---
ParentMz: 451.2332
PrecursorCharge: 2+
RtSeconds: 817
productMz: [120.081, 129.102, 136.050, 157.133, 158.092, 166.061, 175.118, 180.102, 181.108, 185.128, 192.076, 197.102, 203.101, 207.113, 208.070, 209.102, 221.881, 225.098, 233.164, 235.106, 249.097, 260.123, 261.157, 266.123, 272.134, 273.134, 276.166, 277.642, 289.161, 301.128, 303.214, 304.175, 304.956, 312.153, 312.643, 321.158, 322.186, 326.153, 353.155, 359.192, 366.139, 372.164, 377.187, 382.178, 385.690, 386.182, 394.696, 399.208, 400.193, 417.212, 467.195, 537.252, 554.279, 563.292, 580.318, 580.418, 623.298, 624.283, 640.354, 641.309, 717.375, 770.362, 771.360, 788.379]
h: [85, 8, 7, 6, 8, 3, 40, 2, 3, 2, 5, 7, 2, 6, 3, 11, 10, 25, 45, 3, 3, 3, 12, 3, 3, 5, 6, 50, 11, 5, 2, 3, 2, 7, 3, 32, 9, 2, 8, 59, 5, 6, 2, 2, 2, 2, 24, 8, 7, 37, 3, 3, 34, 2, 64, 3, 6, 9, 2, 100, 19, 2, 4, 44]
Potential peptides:
#1 IFSHQNR (95%)
PTMs: none | Elemental formula: C39H60N14O11 | Intensity explained: 66% | Bond coverage: 5 of 6 | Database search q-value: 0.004 | From protein: Ubiquitin-like modifier-activating enzyme 1 Y (Uba1y, P31254) | Species: Mus musculus | Measured neutral mass: 900.452 Da | Stretches of unproven order: H4-Q5
Explained peaks: 120.081 immonium F, 158.092 y1-17, 175.118 y1, 197.102 int. SH-28, 207.113 int. FS-28, 225.098 int. SH, 233.164 a2, 235.106 int. FS, 261.157 b2, 266.123 int. HQ, 272.134 y2-17, 277.642 y4^2+, 289.161 y2, 312.153 y5-18^2+, 312.643 y5-17^2+, 321.158 y5^2+, 353.155 int. SHQ, 372.164 int. FSH, 385.690 y6-18^2+, 386.182 y6-17^2+, 394.696 y6^2+, 399.208 y3-18, 400.193 y3-17, 467.195 int. SHQN, 537.252 y4-17, 554.279 y4, 623.298 y5-18, 624.283 y5-17, 641.309 y5, 770.362 y6-18, 788.379 y6

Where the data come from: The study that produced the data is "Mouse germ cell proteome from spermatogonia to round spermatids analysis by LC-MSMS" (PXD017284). Species of origin: Mus musculus. enzyme=trypsin. Acquired on Q Exactive HF with HCD.